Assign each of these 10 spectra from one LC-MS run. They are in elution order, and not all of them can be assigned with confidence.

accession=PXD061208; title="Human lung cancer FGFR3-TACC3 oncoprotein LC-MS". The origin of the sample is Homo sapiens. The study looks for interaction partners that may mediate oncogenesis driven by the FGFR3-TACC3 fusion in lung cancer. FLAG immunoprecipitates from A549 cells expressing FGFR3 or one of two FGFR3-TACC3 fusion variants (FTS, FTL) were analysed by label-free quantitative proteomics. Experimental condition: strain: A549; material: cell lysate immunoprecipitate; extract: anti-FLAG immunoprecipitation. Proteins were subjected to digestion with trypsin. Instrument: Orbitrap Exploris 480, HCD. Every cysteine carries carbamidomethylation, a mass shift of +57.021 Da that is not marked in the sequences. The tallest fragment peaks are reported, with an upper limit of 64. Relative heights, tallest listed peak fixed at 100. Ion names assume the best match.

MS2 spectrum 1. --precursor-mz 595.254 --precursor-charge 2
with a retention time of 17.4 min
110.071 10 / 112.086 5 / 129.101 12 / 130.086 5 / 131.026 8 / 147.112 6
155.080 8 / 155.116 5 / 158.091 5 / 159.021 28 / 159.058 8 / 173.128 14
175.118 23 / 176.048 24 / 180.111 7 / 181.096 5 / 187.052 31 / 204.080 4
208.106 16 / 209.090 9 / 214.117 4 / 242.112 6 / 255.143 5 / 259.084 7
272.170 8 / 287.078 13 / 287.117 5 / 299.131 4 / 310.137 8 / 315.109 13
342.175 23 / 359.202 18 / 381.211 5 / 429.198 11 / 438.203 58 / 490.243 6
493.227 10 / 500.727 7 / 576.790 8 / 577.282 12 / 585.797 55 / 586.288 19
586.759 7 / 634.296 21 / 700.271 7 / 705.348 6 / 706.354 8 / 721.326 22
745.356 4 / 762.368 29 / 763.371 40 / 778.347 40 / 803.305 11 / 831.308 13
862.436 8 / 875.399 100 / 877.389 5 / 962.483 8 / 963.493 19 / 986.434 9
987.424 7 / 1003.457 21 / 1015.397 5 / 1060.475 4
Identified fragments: -
Possible peptides: no peptide assigned

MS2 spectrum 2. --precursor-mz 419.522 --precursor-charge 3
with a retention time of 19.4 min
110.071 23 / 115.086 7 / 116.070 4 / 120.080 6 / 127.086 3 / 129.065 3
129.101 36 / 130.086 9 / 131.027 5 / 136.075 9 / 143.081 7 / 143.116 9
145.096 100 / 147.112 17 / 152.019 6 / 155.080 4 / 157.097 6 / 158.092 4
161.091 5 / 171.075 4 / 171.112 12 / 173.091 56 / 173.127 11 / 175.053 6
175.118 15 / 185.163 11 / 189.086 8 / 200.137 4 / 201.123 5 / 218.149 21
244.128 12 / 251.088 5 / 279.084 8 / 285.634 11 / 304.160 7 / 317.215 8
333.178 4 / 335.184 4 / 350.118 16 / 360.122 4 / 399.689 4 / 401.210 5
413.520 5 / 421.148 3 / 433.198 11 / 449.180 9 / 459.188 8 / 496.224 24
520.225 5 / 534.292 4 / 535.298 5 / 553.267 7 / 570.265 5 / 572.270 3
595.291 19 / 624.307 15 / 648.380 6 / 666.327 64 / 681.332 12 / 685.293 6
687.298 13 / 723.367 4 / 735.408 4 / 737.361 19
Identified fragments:
m/z 175.12: y1
m/z 304.16: y2
m/z 433.20: y3
m/z 570.27: y4
m/z 285.63: y4(2+)
m/z 685.29: y5
m/z 399.69: y6(2+)
m/z 360.12: b3
m/z 459.19: b4
m/z 572.27: b5
m/z 687.30: b6
m/z 158.09: y1-NH3
m/z 413.52: prec-H2O(3+)
m/z 110.07: Imm-H
Possible peptides:
  M(+15.99)T(-18.01)EVLDHEER [0.55]
  M(+15.99)TE(-18.01)VLDHEER [0.30]
Species: Homo sapiens

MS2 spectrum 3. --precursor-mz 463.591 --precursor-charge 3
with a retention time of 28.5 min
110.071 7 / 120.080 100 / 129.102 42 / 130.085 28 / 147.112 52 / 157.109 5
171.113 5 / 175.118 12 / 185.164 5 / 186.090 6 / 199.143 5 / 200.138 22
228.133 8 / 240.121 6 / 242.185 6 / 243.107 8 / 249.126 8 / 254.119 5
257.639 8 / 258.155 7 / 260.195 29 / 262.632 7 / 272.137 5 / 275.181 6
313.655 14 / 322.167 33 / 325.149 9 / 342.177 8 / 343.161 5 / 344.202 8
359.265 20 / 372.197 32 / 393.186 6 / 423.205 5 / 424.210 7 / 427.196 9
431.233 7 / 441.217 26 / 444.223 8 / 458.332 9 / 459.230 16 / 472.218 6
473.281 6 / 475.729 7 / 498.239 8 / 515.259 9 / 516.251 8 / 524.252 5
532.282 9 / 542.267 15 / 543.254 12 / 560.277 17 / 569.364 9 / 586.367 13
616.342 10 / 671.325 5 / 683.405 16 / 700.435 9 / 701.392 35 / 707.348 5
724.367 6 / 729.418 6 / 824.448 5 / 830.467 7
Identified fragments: -
Possible peptides: not identified

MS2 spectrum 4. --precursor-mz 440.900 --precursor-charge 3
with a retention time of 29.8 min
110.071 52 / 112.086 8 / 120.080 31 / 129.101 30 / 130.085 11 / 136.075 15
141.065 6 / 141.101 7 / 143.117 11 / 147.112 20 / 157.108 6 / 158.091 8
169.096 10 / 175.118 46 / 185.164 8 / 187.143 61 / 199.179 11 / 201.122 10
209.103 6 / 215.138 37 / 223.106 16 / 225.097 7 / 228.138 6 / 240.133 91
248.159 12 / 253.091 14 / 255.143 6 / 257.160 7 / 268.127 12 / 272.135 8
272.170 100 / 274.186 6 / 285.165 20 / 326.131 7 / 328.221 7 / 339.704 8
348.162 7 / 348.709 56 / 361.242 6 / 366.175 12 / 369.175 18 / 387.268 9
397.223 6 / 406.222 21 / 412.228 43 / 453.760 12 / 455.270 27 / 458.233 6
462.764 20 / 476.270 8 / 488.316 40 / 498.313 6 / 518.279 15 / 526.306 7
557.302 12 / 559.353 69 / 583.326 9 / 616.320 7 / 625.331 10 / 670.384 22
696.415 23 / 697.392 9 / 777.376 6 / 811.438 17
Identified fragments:
m/z 175.12: y1
m/z 274.19: y2
m/z 387.27: y3
m/z 488.32: y4
m/z 559.35: y5
m/z 696.42: y6
m/z 348.71: y6(2+)
m/z 811.44: y7
m/z 406.22: y7(2+)
m/z 462.76: y8(2+)
m/z 625.33: y11(2+)
m/z 268.13: b3
m/z 157.11: y1-H2O
m/z 158.09: y1-NH3
m/z 257.16: y2-NH3
m/z 339.70: y6-H2O(2+)
m/z 453.76: y8-H2O(2+)
m/z 518.28: y9-H2O(2+)
m/z 616.32: y11-H2O(2+)
m/z 141.07: a2
m/z 240.13: a3
m/z 187.14: internal-TL-CO
m/z 209.10: internal-HA
m/z 215.14: internal-TL
m/z 225.10: internal-DH-CO
m/z 253.09: internal-DH
m/z 326.13: internal-N(-17.03)VE
m/z 366.18: internal-LDH
m/z 110.07: Imm-H
m/z 112.09: Imm-R-NH3
Possible peptides:
  AN(-17.03)VELDHATLVR [0.70]
  another sequence or form [0.30]

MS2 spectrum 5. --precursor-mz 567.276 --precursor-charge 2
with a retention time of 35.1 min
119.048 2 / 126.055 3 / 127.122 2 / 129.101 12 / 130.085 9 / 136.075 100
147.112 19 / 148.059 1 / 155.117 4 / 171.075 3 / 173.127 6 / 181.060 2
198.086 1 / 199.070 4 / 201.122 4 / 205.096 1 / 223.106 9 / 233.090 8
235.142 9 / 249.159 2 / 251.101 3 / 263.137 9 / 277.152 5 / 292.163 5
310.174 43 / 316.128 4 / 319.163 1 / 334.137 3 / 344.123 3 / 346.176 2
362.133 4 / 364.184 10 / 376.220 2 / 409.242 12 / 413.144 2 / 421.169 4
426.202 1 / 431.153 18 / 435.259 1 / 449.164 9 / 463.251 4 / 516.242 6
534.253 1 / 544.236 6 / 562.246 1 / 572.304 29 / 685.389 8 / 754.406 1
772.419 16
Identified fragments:
m/z 147.11: y1
m/z 310.17: y2
m/z 409.24: y3
m/z 572.30: y4
m/z 685.39: y5
m/z 772.42: y6
m/z 199.07: b2
m/z 362.13: b3
m/z 449.16: b4
m/z 562.25: b5
m/z 129.10: y1-H2O
m/z 130.09: y1-NH3
m/z 292.16: y2-H2O
m/z 754.41: y6-H2O
m/z 181.06: b2-H2O
m/z 344.12: b3-H2O
m/z 431.15: b4-H2O
m/z 544.24: b5-H2O
m/z 171.08: a2
m/z 334.14: a3
m/z 421.17: a4
m/z 534.25: a5
m/z 173.13: internal-SI-CO
m/z 201.12: internal-SI
m/z 223.11: internal-SY-CO
m/z 233.09: internal-SY-H2O
m/z 235.14: internal-YV-CO
m/z 249.16: internal-IY-CO
m/z 251.10: internal-SY
m/z 263.14: internal-YV
m/z 277.15: internal-IY
m/z 346.18: internal-YSI-H2O
m/z 364.18: internal-YSI
m/z 376.22: internal-IYV
m/z 426.20: internal-YVY
m/z 463.25: internal-SIYV
m/z 136.08: Imm-Y
Possible peptides:
  (-18.01)-ESYSIYVYK [0.75]
  another sequence or form [0.25]

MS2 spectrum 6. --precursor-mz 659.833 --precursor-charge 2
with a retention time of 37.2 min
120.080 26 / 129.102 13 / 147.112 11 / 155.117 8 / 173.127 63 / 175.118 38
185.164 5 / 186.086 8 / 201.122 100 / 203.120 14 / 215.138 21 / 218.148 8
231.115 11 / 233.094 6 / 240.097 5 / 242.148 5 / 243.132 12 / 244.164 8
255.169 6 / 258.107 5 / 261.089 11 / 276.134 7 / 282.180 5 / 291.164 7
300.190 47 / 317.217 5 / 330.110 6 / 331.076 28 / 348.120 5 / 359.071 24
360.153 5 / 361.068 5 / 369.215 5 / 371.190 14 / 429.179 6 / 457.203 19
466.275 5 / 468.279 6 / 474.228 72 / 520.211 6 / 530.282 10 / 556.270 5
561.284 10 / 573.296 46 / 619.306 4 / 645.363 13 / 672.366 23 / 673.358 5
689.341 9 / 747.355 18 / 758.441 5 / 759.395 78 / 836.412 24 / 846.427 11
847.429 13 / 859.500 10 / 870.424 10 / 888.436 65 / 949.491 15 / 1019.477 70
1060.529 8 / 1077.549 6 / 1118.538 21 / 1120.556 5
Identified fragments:
m/z 175.12: y1
m/z 474.23: y4
m/z 573.30: y5
m/z 672.37: y6
m/z 759.40: y7
m/z 888.44: y8
m/z 1019.48: y9
m/z 1118.54: y10
m/z 201.12: b2
m/z 300.19: b3
m/z 360.15: y3-NH3
m/z 457.20: y4-NH3
m/z 556.27: y5-NH3
m/z 870.42: y8-H2O
m/z 282.18: b3-H2O
m/z 173.13: a2
m/z 203.12: internal-VM-CO
m/z 231.12: internal-VM
m/z 233.09: internal-ME-CO
m/z 261.09: internal-ME
m/z 330.11: internal-MES-H2O
m/z 348.12: internal-MES
Possible peptides:
  SLVMESVVPSDR [0.99]
Theoretical neutral mass: 1317.6599 Da
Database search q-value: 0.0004
Specificity: one end was not made by the enzyme

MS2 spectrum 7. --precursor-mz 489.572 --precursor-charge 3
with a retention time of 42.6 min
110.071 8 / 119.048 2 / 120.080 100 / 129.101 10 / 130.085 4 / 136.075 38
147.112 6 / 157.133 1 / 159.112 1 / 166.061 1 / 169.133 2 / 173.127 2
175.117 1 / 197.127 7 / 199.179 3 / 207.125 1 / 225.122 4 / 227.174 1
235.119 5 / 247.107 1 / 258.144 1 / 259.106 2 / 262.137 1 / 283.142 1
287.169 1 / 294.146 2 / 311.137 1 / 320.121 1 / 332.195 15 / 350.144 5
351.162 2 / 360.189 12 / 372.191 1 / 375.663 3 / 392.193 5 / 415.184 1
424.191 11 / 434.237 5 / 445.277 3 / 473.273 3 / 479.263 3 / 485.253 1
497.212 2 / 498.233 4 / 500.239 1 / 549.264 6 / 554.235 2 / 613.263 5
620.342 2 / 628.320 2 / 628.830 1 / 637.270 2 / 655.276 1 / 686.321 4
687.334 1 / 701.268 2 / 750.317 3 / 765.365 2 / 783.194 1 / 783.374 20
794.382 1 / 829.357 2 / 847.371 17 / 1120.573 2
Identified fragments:
m/z 147.11: y1
m/z 294.15: y2
m/z 351.16: y3
m/z 498.23: y4
m/z 613.26: y5
m/z 750.32: y6
m/z 375.66: y6(2+)
m/z 847.37: y7
m/z 424.19: y7(2+)
m/z 311.14: b2
m/z 620.34: b5
m/z 129.10: y1-H2O
m/z 130.09: y1-NH3
m/z 287.17: y3-CH4SO
m/z 434.24: y4-CH4SO
m/z 549.26: y5-CH4SO
m/z 686.32: y6-CH4SO
m/z 783.37: y7-CH4SO
m/z 829.36: y7-H2O
m/z 392.19: y7-CH4SO(2+)
m/z 415.18: y7-H2O(2+)
m/z 283.14: a2
m/z 169.13: internal-T(-18.01)L-CO
m/z 197.13: internal-T(-18.01)L
m/z 199.18: internal-LI-CO
m/z 207.13: internal-PH-CO
m/z 227.17: internal-LI
m/z 235.12: internal-PH
m/z 247.11: internal-YT(-18.01)
m/z 320.12: internal-DFG
m/z 350.14: internal-PHD
m/z 360.19: internal-YT(-18.01)L
m/z 473.27: internal-YT(-18.01)LI
m/z 497.21: internal-PHDF
m/z 554.24: internal-PHDFG
m/z 701.27: internal-PHDFGM(+15.99)
m/z 110.07: Imm-H
m/z 120.08: Imm-F
m/z 136.08: Imm-Y
Possible peptides:
  FYT(-18.01)LIPHDFGM(+15.99)K [0.85]
  another sequence or form [0.15]
Theoretical neutral mass: 1465.7064 Da
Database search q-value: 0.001
Species: Homo sapiens

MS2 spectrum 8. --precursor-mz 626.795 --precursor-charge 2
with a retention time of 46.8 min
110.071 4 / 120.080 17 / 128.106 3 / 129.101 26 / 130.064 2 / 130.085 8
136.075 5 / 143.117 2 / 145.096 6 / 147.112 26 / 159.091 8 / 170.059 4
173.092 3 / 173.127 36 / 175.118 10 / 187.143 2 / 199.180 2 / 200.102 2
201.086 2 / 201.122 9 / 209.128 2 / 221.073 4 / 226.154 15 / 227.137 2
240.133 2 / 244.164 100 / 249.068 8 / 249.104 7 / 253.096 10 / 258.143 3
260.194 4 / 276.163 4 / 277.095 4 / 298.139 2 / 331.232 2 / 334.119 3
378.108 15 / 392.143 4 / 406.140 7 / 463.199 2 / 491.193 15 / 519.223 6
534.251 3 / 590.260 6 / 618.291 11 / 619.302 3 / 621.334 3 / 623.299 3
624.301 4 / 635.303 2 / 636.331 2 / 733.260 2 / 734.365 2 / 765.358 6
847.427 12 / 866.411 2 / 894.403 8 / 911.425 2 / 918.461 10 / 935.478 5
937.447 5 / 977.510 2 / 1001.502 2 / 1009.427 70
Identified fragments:
m/z 147.11: y1
m/z 244.16: y2
m/z 635.30: y5
m/z 734.37: y6
m/z 406.14: b3
m/z 519.22: b4
m/z 618.29: b5
m/z 765.36: b6
m/z 894.40: b7
m/z 1009.43: b8
m/z 129.10: y1-H2O
m/z 130.09: y1-NH3
m/z 226.15: y2-H2O
m/z 227.14: y2-NH3
m/z 866.41: a7
m/z 392.14: internal-FED
m/z 120.08: Imm-F
Possible peptides:
  M(+15.99)FE(-18.01)IVFEDPK [0.75]
  another sequence or form [0.25]

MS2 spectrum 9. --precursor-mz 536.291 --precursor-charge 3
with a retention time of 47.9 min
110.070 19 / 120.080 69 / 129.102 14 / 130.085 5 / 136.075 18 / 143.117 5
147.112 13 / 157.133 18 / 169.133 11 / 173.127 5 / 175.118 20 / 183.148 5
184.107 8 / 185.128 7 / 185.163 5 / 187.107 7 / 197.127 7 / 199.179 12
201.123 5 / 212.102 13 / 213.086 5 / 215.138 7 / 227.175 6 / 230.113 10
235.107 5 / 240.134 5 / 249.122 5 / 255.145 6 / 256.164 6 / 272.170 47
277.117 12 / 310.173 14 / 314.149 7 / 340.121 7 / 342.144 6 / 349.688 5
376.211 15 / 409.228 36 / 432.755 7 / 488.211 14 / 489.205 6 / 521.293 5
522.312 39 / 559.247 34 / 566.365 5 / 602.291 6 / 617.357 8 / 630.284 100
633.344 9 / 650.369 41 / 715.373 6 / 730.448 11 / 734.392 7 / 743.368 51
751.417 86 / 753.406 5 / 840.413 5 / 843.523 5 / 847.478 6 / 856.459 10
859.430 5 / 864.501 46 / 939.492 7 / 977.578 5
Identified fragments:
m/z 175.12: y1
m/z 272.17: y2
m/z 409.23: y3
m/z 522.31: y4
m/z 650.37: y5
m/z 751.42: y6
m/z 376.21: y6(2+)
m/z 864.50: y7
m/z 432.76: y7(2+)
m/z 977.58: y8
m/z 230.11: b2
m/z 488.21: b4
m/z 559.25: b5
m/z 630.28: b6
m/z 743.37: b7
m/z 856.46: b8
m/z 255.15: y2-NH3
m/z 633.34: y5-NH3
m/z 734.39: y6-NH3
m/z 847.48: y7-NH3
m/z 212.10: b2-H2O
m/z 213.09: b2-NH3
m/z 939.49: b9-H2O
m/z 602.29: a6
m/z 715.37: a7
m/z 157.13: internal-AI-CO
m/z 185.13: internal-AI
m/z 197.13: internal-LT-H2O
m/z 199.18: internal-IL-CO
m/z 215.14: internal-LT
m/z 227.18: internal-IL
m/z 249.12: internal-TF
m/z 256.16: internal-AAI
m/z 110.07: Imm-H
m/z 120.08: Imm-F
Possible peptides:
  QTFE(-18.01)AAILTQLHPR [0.55]
  QT(-18.01)FEAAILTQLHPR [0.10]
  another sequence or form [0.35]

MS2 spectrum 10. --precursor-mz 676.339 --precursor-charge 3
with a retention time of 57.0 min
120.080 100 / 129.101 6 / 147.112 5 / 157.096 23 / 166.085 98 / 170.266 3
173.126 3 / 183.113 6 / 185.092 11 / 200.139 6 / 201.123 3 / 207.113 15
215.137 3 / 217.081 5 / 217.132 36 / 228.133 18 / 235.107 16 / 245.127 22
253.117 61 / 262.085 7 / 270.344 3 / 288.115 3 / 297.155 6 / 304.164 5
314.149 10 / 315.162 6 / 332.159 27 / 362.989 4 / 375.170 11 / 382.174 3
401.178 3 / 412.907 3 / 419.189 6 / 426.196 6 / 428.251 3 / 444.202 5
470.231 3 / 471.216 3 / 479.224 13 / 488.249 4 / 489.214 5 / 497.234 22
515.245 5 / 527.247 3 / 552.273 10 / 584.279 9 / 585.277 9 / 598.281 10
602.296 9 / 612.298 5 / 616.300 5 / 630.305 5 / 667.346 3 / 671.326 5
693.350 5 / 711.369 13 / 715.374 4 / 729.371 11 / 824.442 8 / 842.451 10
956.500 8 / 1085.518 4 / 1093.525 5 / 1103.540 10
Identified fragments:
m/z 166.09: y1
m/z 253.12: y2
m/z 497.23: y4
m/z 584.28: y5
m/z 157.10: b2
m/z 228.13: b3
m/z 315.16: b4
m/z 444.20: b5
m/z 515.25: b6
m/z 616.30: b7
m/z 729.37: b8
m/z 842.45: b9
m/z 956.50: b10
m/z 1103.54: b11
m/z 235.11: y2-H2O
m/z 382.17: y3-H2O
m/z 479.22: y4-H2O
m/z 297.16: b4-H2O
m/z 426.20: b5-H2O
m/z 598.28: b7-H2O
m/z 711.37: b8-H2O
m/z 824.44: b9-H2O
m/z 1085.52: b11-H2O
m/z 129.10: a2
m/z 200.14: a3
m/z 173.13: internal-IS-CO
m/z 183.11: internal-IS-H2O
m/z 185.09: internal-SP
m/z 201.12: internal-IS
m/z 215.14: internal-TL
m/z 217.08: internal-SE
m/z 217.13: internal-PF-CO
m/z 245.13: internal-PF
m/z 262.09: internal-NM(+15.99)
m/z 288.12: internal-ASE
m/z 314.15: internal-SPF-H2O
m/z 332.16: internal-SPF
m/z 375.17: internal-LNM(+15.99)
m/z 419.19: internal-SPFS
m/z 428.25: internal-LNIS
m/z 488.25: internal-LLNM(+15.99)
m/z 120.08: Imm-F
Possible peptides:
  VGASEATLLNM(+15.99)LNISPFSF [0.99]
Theoretical neutral mass: 2026.0081 Da
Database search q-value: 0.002
Specificity: one end was not made by the enzyme